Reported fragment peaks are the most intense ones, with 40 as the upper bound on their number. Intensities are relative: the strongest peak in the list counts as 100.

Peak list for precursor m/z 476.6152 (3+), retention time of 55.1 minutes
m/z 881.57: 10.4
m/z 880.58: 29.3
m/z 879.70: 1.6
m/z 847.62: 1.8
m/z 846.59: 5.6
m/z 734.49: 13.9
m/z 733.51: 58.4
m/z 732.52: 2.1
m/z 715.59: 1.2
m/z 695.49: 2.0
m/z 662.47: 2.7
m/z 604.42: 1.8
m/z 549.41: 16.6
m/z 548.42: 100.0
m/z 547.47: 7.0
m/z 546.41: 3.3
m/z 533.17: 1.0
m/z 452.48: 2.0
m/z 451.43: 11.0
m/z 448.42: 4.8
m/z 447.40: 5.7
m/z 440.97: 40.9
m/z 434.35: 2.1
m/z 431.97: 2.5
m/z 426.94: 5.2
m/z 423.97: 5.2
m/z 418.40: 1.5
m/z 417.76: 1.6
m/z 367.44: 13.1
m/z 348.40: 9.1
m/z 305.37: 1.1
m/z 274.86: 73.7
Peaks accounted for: y_2^2+ (274.86), y_3^2+ (348.40), b_4^2+ (367.44), b_5-18^2+ (431.97), b_1 (434.35), b_5^2+ (440.97), y_1 (451.43), y_1 iso1 (452.48), b_2 (547.47), y_2 (548.42), y_2 iso1 (549.41), b_3 (662.47), y_3 (695.49), b_4 (733.51), b_4 iso1 (734.49), b_5 (880.58)
Interpretation: [+304.2054]-ELDAFPK[+304.2054] 99%
PTMs: an iTRAQ 8-plex tag on the N-terminus and an iTRAQ 8-plex tag on K7; Molecular formula: C52[13C]14H106N14[15N]2O18; Precursor error: -3.1 ppm; Intensity explained: 88%; Cleavages seen: 6 of 6; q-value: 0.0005; Residues whose order the peaks leave open: none

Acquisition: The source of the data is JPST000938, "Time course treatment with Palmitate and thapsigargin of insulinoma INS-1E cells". Taxonomy: Rattus rattus. Experimental condition: material: INS-1E insulinoma cells; strain: INS-1E. For digestion, trypsin was used. MS2 spectra: CID, acquired on LTQ Orbitrap Velos. Fragment masses are of low resolution, good to about 0.5 m/z.